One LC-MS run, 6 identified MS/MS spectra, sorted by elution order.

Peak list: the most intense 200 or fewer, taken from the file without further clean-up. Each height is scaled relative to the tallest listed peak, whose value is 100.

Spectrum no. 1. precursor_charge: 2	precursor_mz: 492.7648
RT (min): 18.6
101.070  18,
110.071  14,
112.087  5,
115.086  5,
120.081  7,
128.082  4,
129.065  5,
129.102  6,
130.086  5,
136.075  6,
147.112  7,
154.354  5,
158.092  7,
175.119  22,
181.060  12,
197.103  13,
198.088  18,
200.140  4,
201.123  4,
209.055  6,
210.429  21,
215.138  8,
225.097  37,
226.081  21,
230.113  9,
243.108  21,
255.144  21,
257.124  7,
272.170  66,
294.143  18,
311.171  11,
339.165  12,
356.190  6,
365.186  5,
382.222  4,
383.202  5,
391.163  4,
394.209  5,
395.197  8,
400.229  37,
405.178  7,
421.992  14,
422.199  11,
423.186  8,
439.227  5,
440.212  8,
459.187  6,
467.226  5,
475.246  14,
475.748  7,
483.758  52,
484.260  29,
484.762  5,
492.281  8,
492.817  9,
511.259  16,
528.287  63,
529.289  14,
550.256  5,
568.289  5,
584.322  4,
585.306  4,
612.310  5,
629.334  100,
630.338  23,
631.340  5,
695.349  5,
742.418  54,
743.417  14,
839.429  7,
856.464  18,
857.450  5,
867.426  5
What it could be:
1. QNLTQQPR (confidence 0.99)
Annotation:
175.119	y1+
272.170	y2+
400.229	y3+
528.287	y4+
629.334	y5+
742.418	y6+
856.464	y7+
243.108	b2+
356.190	b3+
158.092	y1-NH3+
255.144	y2-NH3+
383.202	y3-NH3+
511.259	y4-NH3+
612.310	y5-NH3+
839.429	y7-NH3+
225.097	b2-H2O+
226.081	b2-NH3+
339.165	b3-NH3+
439.227	b4-H2O+
440.212	b4-NH3+
695.349	b6-H2O+
101.070	a1+
483.758	prec-H2O++
215.138	internal LT
230.113	internal TQ
257.124	internal QQ
112.087	imm(R-NH3)
484.260	prec-H2O++ M+1
484.762	prec-H2O++ M+2
529.289	y4+ M+1
630.338	y5+ M+1
631.340	y5+ M+2
743.417	y6+ M+1

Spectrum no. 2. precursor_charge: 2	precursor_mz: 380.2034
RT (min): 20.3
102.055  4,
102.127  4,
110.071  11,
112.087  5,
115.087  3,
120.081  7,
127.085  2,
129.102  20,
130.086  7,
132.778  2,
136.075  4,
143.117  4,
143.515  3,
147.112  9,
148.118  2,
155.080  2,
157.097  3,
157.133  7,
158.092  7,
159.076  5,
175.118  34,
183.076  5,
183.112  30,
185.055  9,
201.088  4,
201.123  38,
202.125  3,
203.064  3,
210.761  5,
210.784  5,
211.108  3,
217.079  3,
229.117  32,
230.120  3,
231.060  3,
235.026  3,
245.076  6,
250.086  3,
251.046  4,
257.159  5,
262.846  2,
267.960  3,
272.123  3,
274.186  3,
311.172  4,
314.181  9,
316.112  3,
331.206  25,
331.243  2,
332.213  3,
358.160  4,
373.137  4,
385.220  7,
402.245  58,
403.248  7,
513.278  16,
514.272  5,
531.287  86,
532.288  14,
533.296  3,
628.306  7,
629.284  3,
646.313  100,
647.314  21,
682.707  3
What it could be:
1. LDEAGVR (confidence 0.99)
Annotation:
175.118	y1+
274.186	y2+
331.206	y3+
402.245	y4+
531.287	y5+
646.313	y6+
229.117	b2+
358.160	b3+
158.092	y1-NH3+
257.159	y2-NH3+
314.181	y3-NH3+
385.220	y4-NH3+
513.278	y5-H2O+
628.306	y6-H2O+
629.284	y6-NH3+
211.108	b2-H2O+
201.123	a2+
129.102	internal GV-CO
157.097	internal GV
183.076	internal EA-H2O
201.088	internal EA
217.079	internal DE-CO
245.076	internal DE
316.112	internal DEA
373.137	internal DEAG
102.055	imm(E)
112.087	imm(R-NH3)
202.125	a2+ M+1
230.120	b2+ M+1
332.213	y3+ M+1
403.248	y4+ M+1
532.288	y5+ M+1
533.296	y5+ M+2
647.314	y6+ M+1

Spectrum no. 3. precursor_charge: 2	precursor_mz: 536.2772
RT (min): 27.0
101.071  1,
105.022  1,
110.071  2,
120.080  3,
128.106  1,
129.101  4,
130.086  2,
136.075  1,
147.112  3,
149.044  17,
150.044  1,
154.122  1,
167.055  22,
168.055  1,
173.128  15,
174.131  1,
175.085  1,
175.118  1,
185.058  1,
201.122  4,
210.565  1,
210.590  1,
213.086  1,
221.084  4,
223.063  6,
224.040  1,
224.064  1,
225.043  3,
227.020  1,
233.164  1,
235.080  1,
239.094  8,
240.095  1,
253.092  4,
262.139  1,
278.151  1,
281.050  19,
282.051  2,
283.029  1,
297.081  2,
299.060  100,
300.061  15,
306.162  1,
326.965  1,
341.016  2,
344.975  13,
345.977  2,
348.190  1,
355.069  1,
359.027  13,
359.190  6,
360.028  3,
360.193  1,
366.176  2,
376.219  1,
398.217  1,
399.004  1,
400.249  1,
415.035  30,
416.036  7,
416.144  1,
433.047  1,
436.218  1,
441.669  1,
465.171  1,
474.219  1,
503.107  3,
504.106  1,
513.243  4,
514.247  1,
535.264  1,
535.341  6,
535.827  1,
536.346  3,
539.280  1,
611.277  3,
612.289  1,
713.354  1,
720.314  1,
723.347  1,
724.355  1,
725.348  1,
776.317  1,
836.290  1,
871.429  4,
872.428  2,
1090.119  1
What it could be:
1. TVFLHDPDK (confidence 0.90)
Annotation:
147.112	y1+
262.139	y2+
359.190	y3+
474.219	y4+
611.277	y5+
724.355	y6+
871.429	y7+
436.218	y7++
201.122	b2+
348.190	b3+
713.354	b6+
129.101	y1-H2O+
130.086	y1-NH3+
173.128	a2+
110.071	imm(H)
120.080	imm(F)
174.131	a2+ M+1
360.193	y3+ M+1
872.428	y7+ M+1

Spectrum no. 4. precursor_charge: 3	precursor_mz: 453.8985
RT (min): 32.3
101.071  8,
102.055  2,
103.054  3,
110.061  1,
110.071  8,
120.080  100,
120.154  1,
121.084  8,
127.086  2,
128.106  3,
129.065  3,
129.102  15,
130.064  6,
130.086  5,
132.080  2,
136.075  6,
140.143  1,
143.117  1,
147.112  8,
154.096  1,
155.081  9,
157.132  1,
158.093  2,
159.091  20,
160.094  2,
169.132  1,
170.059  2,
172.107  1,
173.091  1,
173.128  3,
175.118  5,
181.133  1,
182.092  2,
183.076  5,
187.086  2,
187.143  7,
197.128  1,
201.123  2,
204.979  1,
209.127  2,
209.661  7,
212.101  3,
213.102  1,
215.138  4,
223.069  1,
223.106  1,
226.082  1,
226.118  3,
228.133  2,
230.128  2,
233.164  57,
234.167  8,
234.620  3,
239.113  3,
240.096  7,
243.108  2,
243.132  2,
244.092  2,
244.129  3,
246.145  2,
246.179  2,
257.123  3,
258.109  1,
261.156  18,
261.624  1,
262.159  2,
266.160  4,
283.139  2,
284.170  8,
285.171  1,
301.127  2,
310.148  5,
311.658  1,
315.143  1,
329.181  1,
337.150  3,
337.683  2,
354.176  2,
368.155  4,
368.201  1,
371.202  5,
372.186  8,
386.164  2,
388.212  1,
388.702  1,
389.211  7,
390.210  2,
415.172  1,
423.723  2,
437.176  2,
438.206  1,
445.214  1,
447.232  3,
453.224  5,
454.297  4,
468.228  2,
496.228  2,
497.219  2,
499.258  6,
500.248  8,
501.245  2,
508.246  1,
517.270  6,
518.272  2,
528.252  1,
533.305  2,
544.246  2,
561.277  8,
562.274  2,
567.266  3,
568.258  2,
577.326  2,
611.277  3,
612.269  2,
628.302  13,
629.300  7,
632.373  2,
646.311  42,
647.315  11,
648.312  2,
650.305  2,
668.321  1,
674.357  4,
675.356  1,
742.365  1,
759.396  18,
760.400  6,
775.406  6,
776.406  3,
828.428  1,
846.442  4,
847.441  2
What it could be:
1. QAGAWATINYHK (confidence 0.99)
Annotation:
147.112	y1+
284.170	y2+
447.232	y3+
561.277	y4+
674.357	y5+
337.683	y5++
775.406	y6+
846.442	y7+
423.723	y7++
257.123	b3+
129.102	y1-H2O+
130.086	y1-NH3+
266.160	y2-H2O+
544.246	y4-NH3+
828.428	y7-H2O+
508.246	y8-NH3++
182.092	b2-H2O+
183.076	b2-NH3+
239.113	b3-H2O+
240.096	b3-NH3+
310.148	b4-H2O+
496.228	b5-H2O+
567.266	b6-H2O+
101.071	a1+
172.107	a2+
315.143	internal GAW
329.181	internal TIN
415.172	internal NYH
528.252	internal INYH
110.071	imm(H)
136.075	imm(Y)
159.091	imm(W)
160.094	imm(W) M+1
285.171	y2+ M+1
675.356	y5+ M+1
776.406	y6+ M+1
847.441	y7+ M+1
Apparently also in the isolation window: FLEQQNK, 2+, precursor 453.74. Ions: b2+ 261.156, y3+ 389.211, y4+ 517.270, b5+ 646.311, y6+ 759.396

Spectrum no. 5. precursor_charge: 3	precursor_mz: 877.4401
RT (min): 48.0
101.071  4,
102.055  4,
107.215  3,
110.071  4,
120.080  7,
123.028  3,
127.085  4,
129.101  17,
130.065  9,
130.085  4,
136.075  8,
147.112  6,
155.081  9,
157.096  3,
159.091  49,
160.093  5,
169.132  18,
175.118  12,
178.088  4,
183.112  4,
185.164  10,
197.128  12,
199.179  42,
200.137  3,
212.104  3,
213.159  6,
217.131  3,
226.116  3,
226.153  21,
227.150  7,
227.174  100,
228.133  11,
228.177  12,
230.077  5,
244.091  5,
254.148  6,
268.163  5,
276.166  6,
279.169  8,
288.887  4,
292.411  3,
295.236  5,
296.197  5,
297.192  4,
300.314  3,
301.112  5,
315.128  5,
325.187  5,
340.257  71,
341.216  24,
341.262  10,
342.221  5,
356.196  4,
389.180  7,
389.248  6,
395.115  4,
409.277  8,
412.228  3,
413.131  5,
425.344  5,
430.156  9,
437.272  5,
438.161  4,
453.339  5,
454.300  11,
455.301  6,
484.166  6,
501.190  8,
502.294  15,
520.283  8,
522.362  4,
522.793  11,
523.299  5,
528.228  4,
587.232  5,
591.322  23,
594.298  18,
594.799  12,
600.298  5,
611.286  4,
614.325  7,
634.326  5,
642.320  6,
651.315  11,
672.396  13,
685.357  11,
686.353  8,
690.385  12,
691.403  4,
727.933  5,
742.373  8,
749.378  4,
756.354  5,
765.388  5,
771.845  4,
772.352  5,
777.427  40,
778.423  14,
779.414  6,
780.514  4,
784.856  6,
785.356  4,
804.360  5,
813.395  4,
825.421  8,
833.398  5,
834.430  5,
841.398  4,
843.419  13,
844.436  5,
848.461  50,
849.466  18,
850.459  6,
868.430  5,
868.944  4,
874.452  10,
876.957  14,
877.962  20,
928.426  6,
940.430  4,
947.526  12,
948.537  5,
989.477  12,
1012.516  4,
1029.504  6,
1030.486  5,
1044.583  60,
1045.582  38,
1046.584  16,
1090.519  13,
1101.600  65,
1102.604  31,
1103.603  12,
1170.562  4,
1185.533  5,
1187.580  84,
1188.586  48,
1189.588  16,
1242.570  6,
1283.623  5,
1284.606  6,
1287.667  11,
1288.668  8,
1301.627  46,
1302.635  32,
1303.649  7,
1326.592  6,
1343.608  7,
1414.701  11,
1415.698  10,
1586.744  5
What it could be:
1. ADNEAPKPYQAGTWGPVASVAMITR (confidence 0.99)
Annotation:
175.118	y1+
276.166	y2+
389.248	y3+
520.283	y4+
591.322	y5+
690.385	y6+
777.427	y7+
848.461	y8+
947.526	y9+
1044.583	y10+
522.793	y10++
1101.600	y11+
1287.667	y12+
301.112	b3+
430.156	b4+
501.190	b5+
1185.533	b11+
1242.570	b12+
1343.608	b13+
1586.744	b15+
672.396	y6-H2O+
413.131	b4-NH3+
484.166	b5-NH3+
1326.592	b13-NH3+
756.354	b14-H2O++
784.856	b15-H2O++
833.398	b16-H2O++
254.148	internal GPV
268.163	internal PVA
297.192	internal APK
315.128	internal NEA
325.187	internal GPVA
389.180	internal PYQ
614.325	internal PKPYQ
685.357	internal PKPYQA
101.071	imm(Q)
102.055	imm(E)
136.075	imm(Y)
159.091	imm(W)
160.093	imm(W) M+1
523.299	y10++ M+1
778.423	y7+ M+1
785.356	b15-H2O++ M+1
849.466	y8+ M+1
948.537	y9+ M+1
1045.582	y10+ M+1
1046.584	y10+ M+2
1102.604	y11+ M+1
1103.603	y11+ M+2
1288.668	y12+ M+1

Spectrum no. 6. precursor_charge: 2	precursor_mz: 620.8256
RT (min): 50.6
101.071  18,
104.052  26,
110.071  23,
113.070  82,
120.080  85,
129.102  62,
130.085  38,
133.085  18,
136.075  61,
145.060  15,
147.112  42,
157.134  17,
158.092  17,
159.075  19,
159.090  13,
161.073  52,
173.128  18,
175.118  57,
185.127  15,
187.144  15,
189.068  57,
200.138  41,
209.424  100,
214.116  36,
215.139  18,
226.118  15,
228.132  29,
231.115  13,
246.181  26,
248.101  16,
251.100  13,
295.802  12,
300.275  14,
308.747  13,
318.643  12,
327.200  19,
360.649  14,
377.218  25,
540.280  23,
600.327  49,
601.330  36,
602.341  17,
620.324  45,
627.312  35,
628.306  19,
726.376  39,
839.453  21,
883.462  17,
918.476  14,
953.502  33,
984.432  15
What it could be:
1. GMVNLVSYMVK (confidence 0.99)
Annotation:
147.112	y1+
246.181	y2+
377.218	y3+
540.280	y4+
627.312	y5+
726.376	y6+
839.453	y7+
953.502	y8+
189.068	b2+
129.102	y1-H2O+
130.085	y1-NH3+
161.073	a2+
327.200	internal VNL
104.052	imm(M)
136.075	imm(Y)

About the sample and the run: The proteins had been digested by trypsin. Spectra from Q Exactive HF-X.